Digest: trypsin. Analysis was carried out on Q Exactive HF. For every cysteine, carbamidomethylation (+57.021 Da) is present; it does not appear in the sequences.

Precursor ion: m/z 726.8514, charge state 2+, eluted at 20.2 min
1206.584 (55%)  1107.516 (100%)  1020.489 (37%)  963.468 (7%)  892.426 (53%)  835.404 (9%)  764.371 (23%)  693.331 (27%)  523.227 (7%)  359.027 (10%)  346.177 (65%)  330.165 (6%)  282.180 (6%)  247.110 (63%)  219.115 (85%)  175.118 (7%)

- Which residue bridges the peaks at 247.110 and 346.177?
  Gap: 99.067 | Match: valine (V) | Residue mass: 99.068

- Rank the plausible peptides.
  M[+15.9949]VVSGAGAAAVSCTR, almost certain

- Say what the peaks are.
  175.12 (y1); 523.23 (y4); 693.33 (y6); 764.37 (y7); 835.40 (y8); 892.43 (y9); 963.47 (y10); 1020.49 (y11); 1107.52 (y12); 1206.58 (y13); 247.11 (b2); 346.18 (b3); 282.18 (b3-CH4SO); 219.12 (a2)

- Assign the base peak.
  m/z 1107.516 is y12: the last 12 residues (SGAGAAAVSCTR), charge 1+.

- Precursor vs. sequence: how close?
  Compared with the calculated m/z (726.8503), the error amounts to +1.5 ppm.

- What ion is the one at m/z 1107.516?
  Peak at m/z 1107.516, assigned y12: the last 12 residues (SGAGAAAVSCTR), charge 1+.

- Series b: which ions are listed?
  b2 and b3.